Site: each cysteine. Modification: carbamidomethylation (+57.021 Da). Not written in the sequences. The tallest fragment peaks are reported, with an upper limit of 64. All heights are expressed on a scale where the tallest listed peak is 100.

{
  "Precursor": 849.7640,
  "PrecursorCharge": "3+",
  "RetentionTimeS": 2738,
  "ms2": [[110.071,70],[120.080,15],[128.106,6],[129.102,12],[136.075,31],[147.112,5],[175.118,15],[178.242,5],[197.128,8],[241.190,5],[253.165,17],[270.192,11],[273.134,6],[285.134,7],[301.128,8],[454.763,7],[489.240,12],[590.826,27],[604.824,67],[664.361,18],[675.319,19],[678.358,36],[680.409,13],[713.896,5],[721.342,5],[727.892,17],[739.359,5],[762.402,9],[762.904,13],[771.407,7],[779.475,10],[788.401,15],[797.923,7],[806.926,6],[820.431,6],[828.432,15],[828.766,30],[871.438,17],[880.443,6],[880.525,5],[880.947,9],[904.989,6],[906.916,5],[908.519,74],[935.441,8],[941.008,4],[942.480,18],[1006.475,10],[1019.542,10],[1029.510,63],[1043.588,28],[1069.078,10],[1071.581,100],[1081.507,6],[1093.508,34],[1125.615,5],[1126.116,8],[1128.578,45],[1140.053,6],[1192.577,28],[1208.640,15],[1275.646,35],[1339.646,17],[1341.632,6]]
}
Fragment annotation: y1 +R = 175.12 | y4 +ANE = 489.24 | y5 +W = 675.32 | y6 +I = 788.40 | y7 +M[+15.9949] = 935.44 | y8 +A = 1006.48 | y9 +S = 1093.51 | y10 +V = 1192.58 | y11 +F = 1339.65 | b2 +IR = 270.19 | b6 = 680.41 | b7 +V = 779.48 | b8 +E = 908.52 | b8^2+ = 454.76 | b9 +Y = 1071.58 | b10 +H = 1208.64 | b10^2+ = 604.82 | b11^2+ +F = 678.36 | b12^2+ +V = 727.89 | b13^2+ +S = 771.41 | b14^2+ +A = 806.93 | b15^2+ +M[+15.9949] = 880.44 | y8-CH4SO = 942.48 | y9-CH4SO = 1029.51 | y10-CH4SO = 1128.58 | y11-CH4SO = 1275.65 | b2-NH3 = 253.17 | b13-H2O^2+ = 762.40 | b14-H2O^2+ = 797.92 | b15-H2O^2+ = 871.44 | a8 = 880.53 | a9 = 1043.59 | precursor-CH4SO^3+ = 828.43 | int(YH-CO) = 273.13 | int(HF) = 285.13 | int(YH) = 301.13 | imm(H) = 110.07 | imm(F) = 120.08 | imm(Y) = 136.08 | b13-H2O^2+ isotope = 762.90 | precursor-CH4SO^3+ isotope = 828.77 | b15^2+ isotope = 880.95
Likeliest peptide: IRPLAEVEYHFVSAM[+15.9949]IWANER - very strong, 99%
Precursor error: -1.5 ppm | Intensity explained: 85% | Backbone bonds with an ion: 14 of 20 | Neutral mass: 2546.270 Da | Stretches of unproven order: I1-R2, P3-E6, A18-E20

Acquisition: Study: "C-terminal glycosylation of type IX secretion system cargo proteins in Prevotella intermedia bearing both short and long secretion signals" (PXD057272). The origin of the sample is Prevotella intermedia ATCC 25611 = DSM 20706. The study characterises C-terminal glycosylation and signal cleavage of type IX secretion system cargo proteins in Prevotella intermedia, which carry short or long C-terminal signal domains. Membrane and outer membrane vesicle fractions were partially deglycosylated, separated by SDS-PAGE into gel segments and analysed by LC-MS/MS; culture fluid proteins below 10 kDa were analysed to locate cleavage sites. The sample: strain: ATCC 25611; medium: brain-heart infusion and tryptic soy broth with hemin, vitamin K and cysteine; time: 24 h growth. Enzyme used for proteolysis: trypsin. Tandem mass spectra were obtained on Orbitrap Fusion Lumos.